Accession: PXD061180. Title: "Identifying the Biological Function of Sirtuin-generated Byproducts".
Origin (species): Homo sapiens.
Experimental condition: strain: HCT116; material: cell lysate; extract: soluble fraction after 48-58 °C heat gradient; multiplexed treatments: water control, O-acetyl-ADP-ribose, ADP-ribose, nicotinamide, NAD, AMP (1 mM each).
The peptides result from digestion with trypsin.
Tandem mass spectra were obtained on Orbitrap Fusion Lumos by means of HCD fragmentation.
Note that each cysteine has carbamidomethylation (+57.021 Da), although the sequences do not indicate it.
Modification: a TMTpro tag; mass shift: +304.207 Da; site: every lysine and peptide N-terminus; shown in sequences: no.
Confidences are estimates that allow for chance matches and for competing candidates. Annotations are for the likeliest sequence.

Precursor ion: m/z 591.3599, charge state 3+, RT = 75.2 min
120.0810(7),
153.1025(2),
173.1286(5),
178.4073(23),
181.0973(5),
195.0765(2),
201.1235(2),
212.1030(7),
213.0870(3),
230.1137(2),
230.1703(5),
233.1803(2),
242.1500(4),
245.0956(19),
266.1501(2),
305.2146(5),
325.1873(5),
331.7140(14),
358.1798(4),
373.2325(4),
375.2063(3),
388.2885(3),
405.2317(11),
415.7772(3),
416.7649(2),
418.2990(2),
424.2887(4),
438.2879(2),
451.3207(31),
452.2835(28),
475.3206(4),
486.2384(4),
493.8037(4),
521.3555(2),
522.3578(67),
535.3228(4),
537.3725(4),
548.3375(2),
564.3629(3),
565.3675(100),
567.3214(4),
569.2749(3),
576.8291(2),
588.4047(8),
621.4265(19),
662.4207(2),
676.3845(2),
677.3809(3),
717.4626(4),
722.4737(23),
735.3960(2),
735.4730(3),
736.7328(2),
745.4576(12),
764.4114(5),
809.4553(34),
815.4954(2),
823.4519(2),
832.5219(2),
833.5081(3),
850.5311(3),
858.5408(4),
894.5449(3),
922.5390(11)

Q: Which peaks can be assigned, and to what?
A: [(451.3207, "y1 +K"), (522.3578, "y2 +A"), (621.4265, "y3 +V"), (722.4737, "y4 +T"), (850.5311, "y5 +Q"), (452.2835, "b1 +F"), (565.3675, "b2 +L"), (662.4207, "b3 +P"), (809.4553, "b4 +M[+15.9949]"), (922.5390, "b5 +L"), (832.5219, "y5-H2O"), (833.5081, "y5-NH3"), (416.7649, "y5-H2O++"), (745.4576, "b4-CH4SO"), (858.5408, "b5-CH4SO"), (424.2887, "a1"), (537.3725, "a2"), (894.5449, "a5"), (173.1286, "internal TV-CO"), (201.1235, "internal TV"), (212.1030, "internal QT-H2O"), (230.1137, "internal QT"), (242.1500, "internal LQ"), (245.0956, "internal PM[+15.9949]"), (358.1798, "internal LPM[+15.9949]"), (486.2384, "internal PM[+15.9949]LQ"), (120.0810, "imm(F)"), (305.2146, "cleaved tag")]

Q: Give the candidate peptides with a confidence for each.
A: FLPM[+15.9949]LQTVAK
Confidence: 99%

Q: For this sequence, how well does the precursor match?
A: The deviation from the calculated m/z of 591.3594 is +0.9 ppm.

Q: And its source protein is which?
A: Myosin light polypeptide 6 (MYL6, P60660), residues 70 to 79.

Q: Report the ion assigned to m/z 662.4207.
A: The annotation at m/z 662.4207 is b3, which stands for the first 3 residues (FLP), charge 1+.